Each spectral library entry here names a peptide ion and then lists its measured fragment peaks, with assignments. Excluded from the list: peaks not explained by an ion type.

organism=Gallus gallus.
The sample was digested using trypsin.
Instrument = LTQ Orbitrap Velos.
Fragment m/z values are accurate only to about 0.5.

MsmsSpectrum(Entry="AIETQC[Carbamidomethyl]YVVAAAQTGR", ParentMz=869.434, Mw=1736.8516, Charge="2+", m_z=[333.35,461.25,532.29,533.31,603.38,604.44,674.42,675.39,712.82,756.55,773.51,774.49,872.59,947.45,965.46,966.35,1035.58,1046.51,1064.53,1065.53,1135.53,1136.63,1195.64,1196.73,1206.58,1207.66,1277.69,1278.62,1323.60,1405.68], RelativeIntensity=[9,24,57,15,69,17,100,34,9,7,68,32,15,12,22,16,29,8,49,22,36,10,31,24,37,22,24,12,13,10], assignment=["y3","y4","y5","y5 M+1","y6","y6 M+1","y7","y7 M+1","y13(2+)","y8-NH3","y8","y8 M+1","y9","b8-H2O","b8","b8 M+1","y10","b9-H2O","b9","b9 M+1","b10","b10 M+1","y11","y11 M+1","b11","b11 M+1","b12","b12 M+1","y12","b13"])
How sure: very strong

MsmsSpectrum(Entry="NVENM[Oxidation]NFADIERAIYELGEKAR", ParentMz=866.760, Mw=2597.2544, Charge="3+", m_z=[560.38,673.64,774.79,796.00,802.67,803.50,832.06,965.57,966.57,998.01,1071.80,1128.88,1149.74,1193.41], RelativeIntensity=[20,12,41,21,12,7,32,32,14,14,24,61,5,100], assignment=["y5","y6","y13(2+)","y20(3+)","y7","y7 M+1","y14(2+)","y8","y8 M+1","y17(2+)","y18(2+)","y19(2+)","y10","y20(2+)"])
How sure: very strong